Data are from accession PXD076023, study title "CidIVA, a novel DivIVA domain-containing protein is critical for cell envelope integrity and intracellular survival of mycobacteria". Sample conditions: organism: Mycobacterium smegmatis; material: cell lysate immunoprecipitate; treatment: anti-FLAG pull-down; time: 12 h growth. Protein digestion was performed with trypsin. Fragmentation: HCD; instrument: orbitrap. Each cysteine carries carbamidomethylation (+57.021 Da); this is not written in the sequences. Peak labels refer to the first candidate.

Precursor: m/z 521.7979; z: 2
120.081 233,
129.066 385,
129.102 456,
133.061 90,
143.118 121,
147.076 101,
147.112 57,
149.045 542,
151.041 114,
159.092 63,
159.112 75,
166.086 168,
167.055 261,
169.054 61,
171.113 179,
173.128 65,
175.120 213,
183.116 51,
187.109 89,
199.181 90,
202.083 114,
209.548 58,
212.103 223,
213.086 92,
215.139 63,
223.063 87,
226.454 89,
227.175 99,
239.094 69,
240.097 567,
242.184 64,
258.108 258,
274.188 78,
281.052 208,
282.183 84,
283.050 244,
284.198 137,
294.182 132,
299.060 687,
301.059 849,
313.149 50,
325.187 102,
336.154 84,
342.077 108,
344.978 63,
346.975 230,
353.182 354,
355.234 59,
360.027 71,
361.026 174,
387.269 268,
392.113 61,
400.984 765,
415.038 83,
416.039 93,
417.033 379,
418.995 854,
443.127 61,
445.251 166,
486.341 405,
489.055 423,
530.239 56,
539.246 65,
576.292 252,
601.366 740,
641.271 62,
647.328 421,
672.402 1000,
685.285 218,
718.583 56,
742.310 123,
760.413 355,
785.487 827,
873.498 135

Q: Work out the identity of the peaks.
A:
175.120 → y1 +R
274.188 → y2 +V
387.269 → y3 +I
486.341 → y4 +V
601.366 → y5 +D
672.402 → y6 +A
785.487 → y7 +L
258.108 → b2 +EQ
240.097 → b2-18
353.182 → b3-18
539.246 → b5-18

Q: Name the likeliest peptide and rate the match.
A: EQLADVIVR
Certainty: 99%
Probably co-isolated: AVILAMGAAAR (2+), giving b2 171.113, b3 284.198, y5 445.251, y6 576.292, y7 647.328, y8 760.413, y9 873.498